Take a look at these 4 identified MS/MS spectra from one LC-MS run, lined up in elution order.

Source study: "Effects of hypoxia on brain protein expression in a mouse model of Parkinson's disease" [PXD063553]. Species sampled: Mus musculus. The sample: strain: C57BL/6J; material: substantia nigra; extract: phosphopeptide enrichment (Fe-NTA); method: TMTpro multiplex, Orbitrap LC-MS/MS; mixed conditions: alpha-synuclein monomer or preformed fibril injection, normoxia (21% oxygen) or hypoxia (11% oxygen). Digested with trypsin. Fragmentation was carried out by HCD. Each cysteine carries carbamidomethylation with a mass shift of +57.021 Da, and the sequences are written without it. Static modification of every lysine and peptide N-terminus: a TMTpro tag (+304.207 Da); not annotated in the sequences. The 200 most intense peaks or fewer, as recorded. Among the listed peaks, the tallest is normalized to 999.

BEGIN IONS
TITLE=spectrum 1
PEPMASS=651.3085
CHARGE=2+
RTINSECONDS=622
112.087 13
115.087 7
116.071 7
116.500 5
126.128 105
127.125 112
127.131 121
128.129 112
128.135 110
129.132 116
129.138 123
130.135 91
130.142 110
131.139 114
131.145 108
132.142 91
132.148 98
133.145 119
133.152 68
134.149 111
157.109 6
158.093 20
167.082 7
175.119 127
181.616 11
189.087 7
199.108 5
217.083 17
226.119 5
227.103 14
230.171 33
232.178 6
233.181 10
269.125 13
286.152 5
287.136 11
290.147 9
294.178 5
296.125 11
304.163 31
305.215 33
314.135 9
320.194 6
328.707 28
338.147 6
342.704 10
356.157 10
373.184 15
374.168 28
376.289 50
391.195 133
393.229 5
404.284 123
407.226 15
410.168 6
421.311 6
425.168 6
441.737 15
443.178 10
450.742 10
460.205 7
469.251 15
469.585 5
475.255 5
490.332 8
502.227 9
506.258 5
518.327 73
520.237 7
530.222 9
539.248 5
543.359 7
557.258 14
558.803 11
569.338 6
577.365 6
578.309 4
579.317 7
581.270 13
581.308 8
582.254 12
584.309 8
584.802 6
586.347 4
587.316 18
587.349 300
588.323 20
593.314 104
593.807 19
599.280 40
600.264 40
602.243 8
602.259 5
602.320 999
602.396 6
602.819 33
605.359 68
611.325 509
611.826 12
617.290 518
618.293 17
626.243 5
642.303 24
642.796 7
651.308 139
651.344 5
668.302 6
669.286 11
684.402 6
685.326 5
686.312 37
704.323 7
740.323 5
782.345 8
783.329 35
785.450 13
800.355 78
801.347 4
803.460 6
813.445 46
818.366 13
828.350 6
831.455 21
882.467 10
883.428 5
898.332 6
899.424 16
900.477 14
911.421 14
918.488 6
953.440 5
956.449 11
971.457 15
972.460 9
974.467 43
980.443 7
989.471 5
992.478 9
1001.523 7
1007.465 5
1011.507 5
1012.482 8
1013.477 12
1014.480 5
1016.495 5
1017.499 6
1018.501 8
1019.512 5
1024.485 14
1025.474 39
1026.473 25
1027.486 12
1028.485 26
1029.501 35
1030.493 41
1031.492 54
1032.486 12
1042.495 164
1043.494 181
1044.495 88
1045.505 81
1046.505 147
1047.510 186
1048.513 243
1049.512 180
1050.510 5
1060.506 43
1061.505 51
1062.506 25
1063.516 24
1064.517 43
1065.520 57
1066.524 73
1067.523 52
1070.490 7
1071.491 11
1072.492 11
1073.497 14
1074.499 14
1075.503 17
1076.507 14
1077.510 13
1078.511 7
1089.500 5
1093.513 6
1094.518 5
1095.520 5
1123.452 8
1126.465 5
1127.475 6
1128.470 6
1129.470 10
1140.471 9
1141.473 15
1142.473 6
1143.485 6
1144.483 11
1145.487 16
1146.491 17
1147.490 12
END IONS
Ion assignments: y1 +R 175.119, y2 +E 304.163, y3 +S 391.195, y4 +E 520.237, y5 +P 617.290, y7 +NS(ph) 898.332, b1 +V 404.284, b2 +N 518.327, b3 +S(ph) 685.326, b5 +PE 911.421, y1-H2O 157.109, y1-NH3 158.093, y2-H2O 286.152, y2-NH3 287.136, y3-H2O 373.184, y3-NH3 374.168, y4-H2O 502.227, y5-H2O 599.280, y5-NH3 600.264, y6-H3PO4 686.312, y7-H3PO4 800.355, b3-H3PO4 587.349, b3-NH3 668.302, b4-H3PO4 684.402, b5-H3PO4 813.445, b6-H3PO4 900.477, b6-H2O 980.443, a1 376.289, a2 490.332, a5 883.428, parent-H3PO4++ 602.320, parent-H2O++ 642.303, parent-NH3++ 642.796, parent++ 651.308, internal ES-CO 189.087, internal PE-CO 199.108, internal ES 217.083, internal PE 227.103, internal PES-H2O 296.125, internal PES 314.135, internal PESE 443.178, R-NH3 immonium 112.087, intact tag 305.215, tag reporter 126.128, tag reporter 127.125, tag reporter 127.131, tag reporter 128.129, tag reporter 128.135, tag reporter 129.132, tag reporter 129.138, tag reporter 130.135, tag reporter 130.142, tag reporter 131.139, tag reporter 131.145, tag reporter 132.142, tag reporter 132.148, tag reporter 133.145, tag reporter 133.152, tag reporter 134.149, parent-H3PO4++ iso1 602.819, y5 iso1 618.293
Proposed peptide: VNS(ph)PESER [very strong]
Chemical formula: C44[13C]7H86N13[15N]2O22P; Error: +3.0 ppm; Neutral mass: 1300.602 Da

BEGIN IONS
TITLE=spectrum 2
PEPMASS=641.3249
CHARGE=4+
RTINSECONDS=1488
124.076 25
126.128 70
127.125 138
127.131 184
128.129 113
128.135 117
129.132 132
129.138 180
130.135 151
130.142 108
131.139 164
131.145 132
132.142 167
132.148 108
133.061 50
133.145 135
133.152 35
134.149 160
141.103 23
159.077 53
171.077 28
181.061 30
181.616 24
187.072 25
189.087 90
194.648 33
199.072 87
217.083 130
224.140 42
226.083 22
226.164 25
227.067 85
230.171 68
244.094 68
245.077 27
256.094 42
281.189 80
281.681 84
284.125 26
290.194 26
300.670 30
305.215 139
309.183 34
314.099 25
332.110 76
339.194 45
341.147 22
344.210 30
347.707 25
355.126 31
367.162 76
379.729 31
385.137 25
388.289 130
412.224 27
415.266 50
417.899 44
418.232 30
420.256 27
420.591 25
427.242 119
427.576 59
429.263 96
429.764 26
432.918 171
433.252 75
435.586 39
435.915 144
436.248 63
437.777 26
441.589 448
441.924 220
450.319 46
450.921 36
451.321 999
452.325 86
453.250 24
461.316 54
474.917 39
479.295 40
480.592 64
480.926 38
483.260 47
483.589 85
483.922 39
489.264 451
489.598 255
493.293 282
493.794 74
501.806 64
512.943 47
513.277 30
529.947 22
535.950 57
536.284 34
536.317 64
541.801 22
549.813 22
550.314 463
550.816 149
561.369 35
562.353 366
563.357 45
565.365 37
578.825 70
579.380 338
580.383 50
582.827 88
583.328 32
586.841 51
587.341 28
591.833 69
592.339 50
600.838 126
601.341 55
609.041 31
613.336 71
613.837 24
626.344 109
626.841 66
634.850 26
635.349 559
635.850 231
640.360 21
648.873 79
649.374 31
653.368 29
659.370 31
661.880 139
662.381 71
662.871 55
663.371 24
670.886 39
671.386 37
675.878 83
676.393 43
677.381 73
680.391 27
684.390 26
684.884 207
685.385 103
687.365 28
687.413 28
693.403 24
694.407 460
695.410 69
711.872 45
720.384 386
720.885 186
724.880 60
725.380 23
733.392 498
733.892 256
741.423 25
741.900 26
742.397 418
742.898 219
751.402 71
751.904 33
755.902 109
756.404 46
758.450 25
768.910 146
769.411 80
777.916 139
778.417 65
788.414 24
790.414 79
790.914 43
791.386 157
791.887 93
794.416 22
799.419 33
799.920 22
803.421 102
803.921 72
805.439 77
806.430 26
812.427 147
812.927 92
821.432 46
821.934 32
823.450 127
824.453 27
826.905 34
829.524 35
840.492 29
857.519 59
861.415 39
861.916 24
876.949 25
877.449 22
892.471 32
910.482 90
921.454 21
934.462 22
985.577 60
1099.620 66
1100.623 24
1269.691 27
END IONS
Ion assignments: y1 +K 451.321, y1++ 226.164, y2 +Q 579.380, y2++ 290.194, y3 +D 694.407, y3++ 347.707, y4 +E 823.450, y5 +S 910.482, b1 +R 461.316, b3 +PE 687.413, b3++ 344.210, b4 +A 758.450, b4++ 379.729, b5 +V 857.519, b5++ 429.263, b6 +Q 985.577, b6++ 493.293, b7 +N 1099.620, b7++ 550.314, b8++ +T 600.838, b11++ +S(ph)VD 791.386, b12++ +A 826.905, y2-H2O 561.369, y2-NH3 562.353, y2-NH3++ 281.681, y3-H2O 676.393, y3-NH3 677.381, y3-NH3++ 339.194, y4-H2O 805.439, y4-NH3 806.430, y5-H2O 892.471, b4-NH3 741.423, b5-NH3 840.492, b5-H2O++ 420.256, b7-NH3++ 541.801, b8-H2O++ 591.833, b9-H3PO4 1269.691, b9-H3PO4++ 635.349, b10-H3PO4++ 684.884, b11-H3PO4++ 742.397, b12-H3PO4++ 777.916, b13-H3PO4++ 821.432, b13-H2O++ 861.415, a5 829.524, internal AS 159.077, internal DA 187.072, internal SE-CO 189.087, internal SE-H2O 199.072, internal SE 217.083, internal ED-H2O 227.067, internal DQ 244.094, internal ED 245.077, internal SED-H2O 314.099, internal SED 332.110, intact tag 305.215, tag reporter 126.128, tag reporter 127.125, tag reporter 127.131, tag reporter 128.129, tag reporter 128.135, tag reporter 129.132, tag reporter 129.138, tag reporter 130.135, tag reporter 130.142, tag reporter 131.139, tag reporter 131.145, tag reporter 132.142, tag reporter 132.148, tag reporter 133.145, tag reporter 133.152, tag reporter 134.149, b5++ iso1 429.764, y1 iso1 452.325, b6++ iso1 493.794, b7++ iso1 550.816, y2-NH3 iso1 563.357, y2 iso1 580.383, b8-H2O++ iso1 592.339, b8++ iso1 601.341, b9-H3PO4++ iso1 635.850, b10-H3PO4++ iso1 685.385, y3 iso1 695.410, b11-H3PO4++ iso1 742.898, b12-H3PO4++ iso1 778.417, b11++ iso1 791.887, b13-H3PO4++ iso1 821.934, y4 iso1 824.453, b13-H2O++ iso1 861.916, b7 iso1 1100.623
Proposed peptide: RPEAVQNTS(ph)VDASEDQK [strong] or RPEAVQNT(ph)SVDASEDQK [very weak]
The doubt is over which residue is modified.
Chemical formula: C91[13C]14H175N26[15N]4O41P; Error: +3.3 ppm; Neutral mass: 2561.270 Da

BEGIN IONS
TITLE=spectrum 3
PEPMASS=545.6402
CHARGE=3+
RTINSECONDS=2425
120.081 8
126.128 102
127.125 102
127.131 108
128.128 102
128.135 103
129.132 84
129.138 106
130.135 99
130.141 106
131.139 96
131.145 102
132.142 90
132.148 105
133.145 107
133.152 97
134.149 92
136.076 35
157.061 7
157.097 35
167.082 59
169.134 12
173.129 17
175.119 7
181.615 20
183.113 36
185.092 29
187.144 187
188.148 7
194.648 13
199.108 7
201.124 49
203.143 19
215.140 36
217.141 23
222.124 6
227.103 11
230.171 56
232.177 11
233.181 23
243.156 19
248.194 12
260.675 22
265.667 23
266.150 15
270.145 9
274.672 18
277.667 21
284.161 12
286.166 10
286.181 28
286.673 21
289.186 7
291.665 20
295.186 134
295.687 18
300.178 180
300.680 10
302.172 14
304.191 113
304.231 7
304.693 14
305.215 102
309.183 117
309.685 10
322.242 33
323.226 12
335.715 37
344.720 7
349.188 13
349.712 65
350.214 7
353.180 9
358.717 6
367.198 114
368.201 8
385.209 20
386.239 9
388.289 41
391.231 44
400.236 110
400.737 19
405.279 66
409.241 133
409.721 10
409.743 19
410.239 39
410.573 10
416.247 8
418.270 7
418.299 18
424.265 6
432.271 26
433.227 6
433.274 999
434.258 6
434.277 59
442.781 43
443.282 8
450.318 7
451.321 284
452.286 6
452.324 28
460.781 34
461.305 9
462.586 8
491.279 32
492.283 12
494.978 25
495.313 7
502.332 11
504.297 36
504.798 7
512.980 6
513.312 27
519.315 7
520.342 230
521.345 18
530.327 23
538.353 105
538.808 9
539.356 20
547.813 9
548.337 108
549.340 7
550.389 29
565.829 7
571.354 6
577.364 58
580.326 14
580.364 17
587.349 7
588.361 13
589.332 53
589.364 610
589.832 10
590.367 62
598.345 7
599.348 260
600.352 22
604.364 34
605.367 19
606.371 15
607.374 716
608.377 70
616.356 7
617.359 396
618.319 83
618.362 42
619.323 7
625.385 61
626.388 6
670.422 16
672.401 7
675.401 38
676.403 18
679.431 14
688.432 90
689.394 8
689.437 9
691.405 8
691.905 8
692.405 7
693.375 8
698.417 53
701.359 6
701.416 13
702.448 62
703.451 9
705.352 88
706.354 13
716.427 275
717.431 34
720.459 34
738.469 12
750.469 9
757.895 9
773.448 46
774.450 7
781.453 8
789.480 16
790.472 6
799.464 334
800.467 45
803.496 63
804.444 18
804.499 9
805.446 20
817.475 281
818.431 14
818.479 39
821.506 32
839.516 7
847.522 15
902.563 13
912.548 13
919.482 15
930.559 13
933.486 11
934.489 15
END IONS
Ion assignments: y1 +K 451.321, y2 +S(ph) 618.319, y3 +S 705.352, y3++ 353.180, y4 +I 818.431, y4++ 409.721, y5 +T 919.482, b1 +Q 433.274, b2 +P 530.327, b3 +S 617.359, b4 +V 716.427, b5 +T 817.475, b6 +I 930.559, y2-H3PO4 520.342, y2-H3PO4++ 260.675, y3-H3PO4 607.374, y3-H3PO4++ 304.191, y4-H3PO4 720.459, y5-H3PO4 821.506, b3-H2O 599.348, b4-H2O 698.417, b5-H2O 799.464, b6-H2O 912.548, a1 405.279, a2 502.332, a3 589.364, a4 688.432, a5 789.480, a6 902.563, parent-H3PO4+++ 512.980, internal PS-CO 157.097, internal PS-H2O 167.082, internal VT-CO 173.129, internal VT-H2O 183.113, internal PS 185.092, internal TI-CO 187.144, internal VT 201.124, internal TI 215.140, internal PSV-H2O 266.150, internal PSV 284.161, internal TIS 302.172, internal PSVT 385.209, intact tag 305.215, tag reporter 126.128, tag reporter 127.125, tag reporter 127.131, tag reporter 128.128, tag reporter 128.135, tag reporter 129.132, tag reporter 129.138, tag reporter 130.135, tag reporter 130.141, tag reporter 131.139, tag reporter 131.145, tag reporter 132.142, tag reporter 132.148, tag reporter 133.145, tag reporter 133.152, tag reporter 134.149, internal TI-CO iso1 188.148, y3-H3PO4++ iso1 304.693, b1 iso1 434.277, y1 iso1 452.324, y2-H3PO4 iso1 521.345, a3 iso1 590.367, b3-H2O iso1 600.352, y3-H3PO4 iso1 608.377, b3 iso1 618.362, y2 iso1 619.323, a4 iso1 689.437, y3 iso1 706.354, b4 iso1 717.431, b5-H2O iso1 800.467, b5 iso1 818.479
Proposed peptide: QPSVTISS(ph)K [very strong]
Chemical formula: C56[13C]14H122N13[15N]4O24P; Error: +3.1 ppm; Neutral mass: 1633.899 Da

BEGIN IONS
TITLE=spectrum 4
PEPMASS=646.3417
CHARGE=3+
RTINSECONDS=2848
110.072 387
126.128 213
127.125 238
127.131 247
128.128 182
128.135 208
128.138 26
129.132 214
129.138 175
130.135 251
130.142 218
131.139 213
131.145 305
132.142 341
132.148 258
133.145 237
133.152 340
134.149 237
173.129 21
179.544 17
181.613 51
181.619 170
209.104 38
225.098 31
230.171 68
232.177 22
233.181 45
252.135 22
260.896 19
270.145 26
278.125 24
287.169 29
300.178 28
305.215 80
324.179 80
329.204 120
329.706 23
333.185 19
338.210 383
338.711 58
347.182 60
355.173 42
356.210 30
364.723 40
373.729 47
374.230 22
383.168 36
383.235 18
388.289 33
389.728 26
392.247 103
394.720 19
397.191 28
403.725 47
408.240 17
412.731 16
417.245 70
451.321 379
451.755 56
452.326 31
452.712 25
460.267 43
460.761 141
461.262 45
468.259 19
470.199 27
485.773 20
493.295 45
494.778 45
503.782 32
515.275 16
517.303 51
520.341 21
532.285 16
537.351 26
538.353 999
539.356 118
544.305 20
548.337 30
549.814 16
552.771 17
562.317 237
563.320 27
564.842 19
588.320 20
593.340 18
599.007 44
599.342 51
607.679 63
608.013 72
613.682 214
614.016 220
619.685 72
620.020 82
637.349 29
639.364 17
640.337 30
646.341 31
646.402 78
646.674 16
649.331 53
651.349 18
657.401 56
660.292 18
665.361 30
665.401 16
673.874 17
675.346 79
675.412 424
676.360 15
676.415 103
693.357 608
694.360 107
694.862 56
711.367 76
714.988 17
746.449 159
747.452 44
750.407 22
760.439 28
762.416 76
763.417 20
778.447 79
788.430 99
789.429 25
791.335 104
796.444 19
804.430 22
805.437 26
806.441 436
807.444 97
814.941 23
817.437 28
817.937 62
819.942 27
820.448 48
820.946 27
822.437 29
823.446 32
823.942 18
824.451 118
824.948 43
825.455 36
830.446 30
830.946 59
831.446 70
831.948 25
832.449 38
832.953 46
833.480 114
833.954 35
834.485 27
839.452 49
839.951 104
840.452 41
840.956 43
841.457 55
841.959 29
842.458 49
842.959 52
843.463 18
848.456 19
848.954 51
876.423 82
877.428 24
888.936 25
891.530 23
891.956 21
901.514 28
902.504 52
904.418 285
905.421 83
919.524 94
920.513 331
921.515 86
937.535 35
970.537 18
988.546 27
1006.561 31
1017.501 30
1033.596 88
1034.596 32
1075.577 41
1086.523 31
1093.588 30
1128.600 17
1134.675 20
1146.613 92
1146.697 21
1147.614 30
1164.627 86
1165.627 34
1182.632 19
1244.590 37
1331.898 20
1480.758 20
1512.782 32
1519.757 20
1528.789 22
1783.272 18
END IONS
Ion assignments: y1 +K 451.321, y2 +S 538.353, y3 +H 675.412, y3++ 338.210, y4 +A 746.449, y4++ 373.729, y5 +S 833.480, y5++ 417.245, y6 +S 920.513, y6++ 460.761, y7 +I 1033.596, y7++ 517.303, y9++ +ML 639.364, b1 +S 392.247, b2 +T 493.295, b3 +S(ph) 660.292, b4 +M 791.335, b5 +L 904.418, b6 +I 1017.501, y2-H2O 520.341, y3-H2O 657.401, y3-H2O++ 329.204, y4-H2O++ 364.723, y5-H2O++ 408.240, y6-H2O 902.504, y6-H2O++ 451.755, y8-H2O++ 564.842, y10-H3PO4++ 673.874, b3-H3PO4 562.317, b4-H3PO4 693.357, b5-H3PO4 806.441, b6-H3PO4 919.524, b7-H3PO4 1006.561, b7-H2O 1086.523, b8-H3PO4 1093.588, b9-H3PO4 1164.627, b9-H2O 1244.590, b10-H3PO4++ 651.349, a5 876.423, parent-H3PO4+++ 613.682, parent-H2O+++ 640.337, parent+++ 646.341, internal AH 209.104, internal HS 225.098, internal SSAH 383.168, H immonium 110.072, intact tag 305.215, tag reporter 126.128, tag reporter 127.125, tag reporter 127.131, tag reporter 128.128, tag reporter 128.135, tag reporter 128.138, tag reporter 129.132, tag reporter 129.138, tag reporter 130.135, tag reporter 130.142, tag reporter 131.139, tag reporter 131.145, tag reporter 132.142, tag reporter 132.148, tag reporter 133.145, tag reporter 133.152, tag reporter 134.149, y3-H2O++ iso1 329.706, y3++ iso1 338.711, y4++ iso1 374.230, y1 iso1 452.326, y6++ iso1 461.262, y2 iso1 539.356, b3-H3PO4 iso1 563.320, parent-H3PO4+++ iso1 614.016, parent+++ iso1 646.674, y3 iso1 676.415, b4-H3PO4 iso1 694.360, y4 iso1 747.452, b5-H3PO4 iso1 807.444, y5 iso1 834.485, a5 iso1 877.428, b5 iso1 905.421, y6 iso1 921.515, y7 iso1 1034.596, b9-H3PO4 iso1 1165.627
Proposed peptide: STS(ph)MLISSAHSK [very strong]
Chemical formula: C67[13C]14H140N17[15N]4O28PS; Error: +2.4 ppm; Neutral mass: 1936.003 Da